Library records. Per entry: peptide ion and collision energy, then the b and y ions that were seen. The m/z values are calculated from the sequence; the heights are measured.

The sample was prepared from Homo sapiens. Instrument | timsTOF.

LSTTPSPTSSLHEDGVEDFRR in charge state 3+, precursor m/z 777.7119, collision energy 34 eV
403.219 53 b4
478.288 25 y3
587.304 25 b6
630.292 98 y10 2+
722.358 68 y5
730.350 52 y12 2+
785.404 71 b8
824.390 54 y14 2+
872.916 55 y15 2+
878.448 58 y7
916.432 15 y16 2+
964.958 100 y17 2+
1015.482 77 y18 2+
1066.006 81 y19 2+
1109.522 22 y20 2+

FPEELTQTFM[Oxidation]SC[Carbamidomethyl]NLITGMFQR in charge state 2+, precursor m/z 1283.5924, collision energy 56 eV
503.214 100 b4
638.308 13 y5
739.356 65 y6
845.404 75 b7
852.440 92 y7
946.452 44 b8
1473.665 24 y12

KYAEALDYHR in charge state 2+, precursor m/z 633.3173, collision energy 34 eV
475.241 38 y3
492.245 42 b4
563.282 80 b5
590.268 46 y4
703.352 64 y5
774.389 100 y6
903.432 63 y7
954.457 20 b8
974.469 35 y8
1091.516 24 b9
1137.532 68 y9

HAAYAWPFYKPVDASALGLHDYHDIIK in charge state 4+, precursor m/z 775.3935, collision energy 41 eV
350.664 39 b6 2+
373.281 30 y3
399.190 100 b7 2+
443.204 57 b4
472.724 83 b8 2+
488.308 29 y4
514.241 46 b5
605.814 24 y10 2+
618.303 41 b10 2+
625.367 57 y5
662.356 33 y11 2+
666.830 71 b11 2+
700.320 35 b6
776.910 41 y14 2+
788.430 48 y6
797.373 15 b7
888.431 27 b16 2+
903.457 29 y7
932.484 50 y17 2+
944.441 21 b8
1040.516 32 y8
1107.505 36 b9
1210.621 33 y10

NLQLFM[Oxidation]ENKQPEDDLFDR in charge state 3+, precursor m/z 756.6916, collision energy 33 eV
356.193 41 b3
503.727 100 y8 2+
631.814 54 b10 2+
753.347 53 y12 2+
763.381 38 b6
780.352 35 y6
826.865 71 y13 2+
909.395 47 y7
956.941 55 y15 2+
1006.448 72 y8
1006.466 43 b8
1020.970 57 y16 2+
1134.561 40 b9

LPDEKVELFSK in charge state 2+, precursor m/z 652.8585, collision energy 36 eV
326.171 46 b3
494.297 100 y4
583.309 45 b5
623.340 86 y5
682.377 63 b6
722.408 77 y6
811.420 70 b7
850.503 49 y7
979.546 23 y8
1071.572 86 b9
1094.573 60 y9

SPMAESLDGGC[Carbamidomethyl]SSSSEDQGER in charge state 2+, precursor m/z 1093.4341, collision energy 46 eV
361.183 47 y3
387.170 91 b4
489.242 50 y4
516.212 61 b5
603.244 64 b6
604.269 52 y5
716.328 74 b7
733.311 67 y6
831.355 20 b8
945.398 48 b10
994.407 100 y9
1081.439 50 y10
1192.461 47 b12
1298.491 53 y12
1470.540 52 y14

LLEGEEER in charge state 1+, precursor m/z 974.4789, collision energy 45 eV
227.175 57 b2
433.204 72 y3
619.268 40 y5
671.325 100 b6
800.367 73 b7
861.395 30 y7

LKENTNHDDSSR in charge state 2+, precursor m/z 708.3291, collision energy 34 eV
349.183 75 y3
371.229 73 b3
464.210 97 y4
716.296 70 y6
830.339 100 y7
952.448 41 b8
1045.429 53 y9
1174.472 56 y10
1241.539 59 b11

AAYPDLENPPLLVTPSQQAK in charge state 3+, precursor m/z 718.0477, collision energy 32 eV
306.145 67 b3
329.680 52 y6 2+
380.203 42 y7 2+
561.299 46 y5
639.874 50 y12 2+
658.352 52 y6
759.400 100 y7
761.417 24 y14 2+
858.468 97 y8
874.394 49 b8
923.999 37 y17 2+
971.447 19 b9
971.552 19 y9
1181.584 61 b11
1278.742 21 y12
1392.785 16 y13